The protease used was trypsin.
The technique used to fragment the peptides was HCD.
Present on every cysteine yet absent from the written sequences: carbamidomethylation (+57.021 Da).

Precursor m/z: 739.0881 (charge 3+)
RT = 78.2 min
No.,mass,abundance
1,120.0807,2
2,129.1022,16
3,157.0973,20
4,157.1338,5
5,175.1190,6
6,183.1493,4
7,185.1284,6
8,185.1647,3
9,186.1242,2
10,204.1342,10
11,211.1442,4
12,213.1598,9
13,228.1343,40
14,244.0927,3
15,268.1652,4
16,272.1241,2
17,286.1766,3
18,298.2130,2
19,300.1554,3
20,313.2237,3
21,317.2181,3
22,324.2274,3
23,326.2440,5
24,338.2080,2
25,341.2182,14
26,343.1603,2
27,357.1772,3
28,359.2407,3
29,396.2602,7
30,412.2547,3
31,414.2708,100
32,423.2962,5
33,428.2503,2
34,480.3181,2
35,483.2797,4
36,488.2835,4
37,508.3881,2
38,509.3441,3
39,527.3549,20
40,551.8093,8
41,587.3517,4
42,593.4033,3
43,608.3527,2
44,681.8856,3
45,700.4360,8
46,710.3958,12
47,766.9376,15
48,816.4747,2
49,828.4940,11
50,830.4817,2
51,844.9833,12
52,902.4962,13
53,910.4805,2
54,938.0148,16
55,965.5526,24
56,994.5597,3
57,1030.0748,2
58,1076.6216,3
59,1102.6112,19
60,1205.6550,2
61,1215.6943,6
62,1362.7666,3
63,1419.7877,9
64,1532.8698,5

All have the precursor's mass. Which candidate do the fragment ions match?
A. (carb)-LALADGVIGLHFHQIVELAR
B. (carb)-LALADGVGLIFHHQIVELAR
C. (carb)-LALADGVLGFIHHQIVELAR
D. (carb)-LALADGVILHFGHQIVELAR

C. A count of matched b and y ions gives 24 for A, 24 for B, 28 for C and 22 for D.

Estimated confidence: 99%
Ions assigned: Imm-F (120.0807), a1 (129.1022), b1 (157.0973), internal AL-28 (157.1338), y1 (175.1190), internal AL (185.1284), internal VL-28 (185.1647), internal VL (213.1598), b2 (228.1343), internal ADG (244.0927), internal DGV (272.1241), internal LAD (300.1554), a3 (313.2237), b3 (341.2182), internal ADGV (343.1603), internal LADG (357.1772), y3 (359.2407), b4 (412.2547), y8(2+) (483.2797), y4 (488.2835), y9(2+) (551.8093), y5 (587.3517), y10(2+) (608.3527), y11(2+) (681.8856), y6 (700.4360), y12(2+) (710.3958), y13(2+) (766.9376), y14(2+) (816.4747), y7 (828.4940), y15(2+) (844.9833), y16(2+) (902.4962), y17(2+) (938.0148), y8 (965.5526), y18(2+) (994.5597), y19(2+) (1030.0748), y9 (1102.6112), y10 (1215.6943), y11 (1362.7666), y12 (1419.7877), y13 (1532.8698)